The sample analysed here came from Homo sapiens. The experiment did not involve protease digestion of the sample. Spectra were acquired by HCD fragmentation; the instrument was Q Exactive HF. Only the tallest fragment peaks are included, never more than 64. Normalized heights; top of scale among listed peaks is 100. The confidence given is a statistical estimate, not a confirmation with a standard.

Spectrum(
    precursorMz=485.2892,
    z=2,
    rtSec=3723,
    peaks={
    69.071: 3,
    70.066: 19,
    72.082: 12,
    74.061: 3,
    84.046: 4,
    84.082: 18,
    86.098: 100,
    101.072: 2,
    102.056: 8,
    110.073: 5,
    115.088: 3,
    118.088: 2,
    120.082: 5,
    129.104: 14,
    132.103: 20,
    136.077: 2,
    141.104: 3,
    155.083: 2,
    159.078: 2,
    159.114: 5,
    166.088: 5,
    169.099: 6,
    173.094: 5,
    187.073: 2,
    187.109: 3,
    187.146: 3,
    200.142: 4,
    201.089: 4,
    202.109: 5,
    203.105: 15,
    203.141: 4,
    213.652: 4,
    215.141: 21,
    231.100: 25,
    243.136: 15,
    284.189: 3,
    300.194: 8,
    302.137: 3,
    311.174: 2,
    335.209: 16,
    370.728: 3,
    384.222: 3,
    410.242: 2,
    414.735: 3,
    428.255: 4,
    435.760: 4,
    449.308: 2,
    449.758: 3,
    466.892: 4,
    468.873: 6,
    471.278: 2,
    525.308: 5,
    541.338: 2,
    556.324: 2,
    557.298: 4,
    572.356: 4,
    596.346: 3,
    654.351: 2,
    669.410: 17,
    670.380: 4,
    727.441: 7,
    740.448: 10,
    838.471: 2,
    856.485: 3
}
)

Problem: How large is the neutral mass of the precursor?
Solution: 968.564 Da, the result of (m/z minus 1.00728) times 2.

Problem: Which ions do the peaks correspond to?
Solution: 132.10: y1+ +L; 203.14: y2+ +A; 300.19: y3+ +P; 727.44: y7+; 856.49: y8+ +E; 243.14: b2+ +IE; 541.34: b5+ +AKV; 670.38: b6+ +E; 384.22: b7++ +P; 838.47: b8+ +A; 215.14: a2+; 141.10: PA-CO internal; 169.10: PA internal; 173.09: EA-CO internal; 200.14: AK internal; 201.09: EA internal; 428.26: EAKV internal; 70.07: imm P; 72.08: imm V; 84.05: imm E-H2O; 84.08: imm K-NH3; 86.10: imm L/I; 102.06: imm E

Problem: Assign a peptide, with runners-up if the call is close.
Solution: IEAKVEPAL
Est. probability: 99%
Could also be: nothing close